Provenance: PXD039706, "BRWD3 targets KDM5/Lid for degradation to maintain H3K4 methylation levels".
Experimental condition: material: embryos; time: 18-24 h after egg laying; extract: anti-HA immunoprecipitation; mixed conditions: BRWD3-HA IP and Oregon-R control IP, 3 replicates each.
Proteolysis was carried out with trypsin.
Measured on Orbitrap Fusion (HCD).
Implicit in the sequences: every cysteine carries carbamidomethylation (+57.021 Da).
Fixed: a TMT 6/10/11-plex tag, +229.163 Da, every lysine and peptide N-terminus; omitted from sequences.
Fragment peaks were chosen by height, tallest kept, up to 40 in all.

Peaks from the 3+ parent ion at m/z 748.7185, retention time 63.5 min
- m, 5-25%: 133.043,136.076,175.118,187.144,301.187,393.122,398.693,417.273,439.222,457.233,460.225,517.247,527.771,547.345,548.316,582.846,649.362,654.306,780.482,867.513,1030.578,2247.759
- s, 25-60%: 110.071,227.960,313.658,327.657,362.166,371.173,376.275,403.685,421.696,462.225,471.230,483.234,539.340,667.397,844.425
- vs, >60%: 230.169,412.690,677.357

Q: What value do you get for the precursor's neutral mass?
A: 2243.134 Da, the result of (m/z minus 1.00728) times 3.

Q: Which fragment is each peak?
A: y1 = 376.275 | y2 = 539.340 | y3 = 667.397 | y4 = 780.482 | y5 = 867.513 | y6 = 1030.578 | b2 = 460.225 | b3 = 517.247 | b4 = 654.306 | b4++ = 327.657 | b5++ = 371.173 | b6++ = 421.696 | b7++ = 471.230 | b8++ = 527.771 | b5-H2O++ = 362.166 | b6-H2O++ = 412.690 | b7-H2O++ = 462.225 | imm. H = 110.071 | imm. C(cam) = 133.043 | imm. Y = 136.076 | tag ion = 230.169

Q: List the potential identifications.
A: DDGHSTVLCYSLQYK, 0.99

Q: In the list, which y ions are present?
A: y1, y2, y3, y4, y5 and y6.

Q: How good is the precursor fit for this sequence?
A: Error +1.7 ppm vs. calculated m/z 748.7172.

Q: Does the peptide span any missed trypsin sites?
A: No site was missed.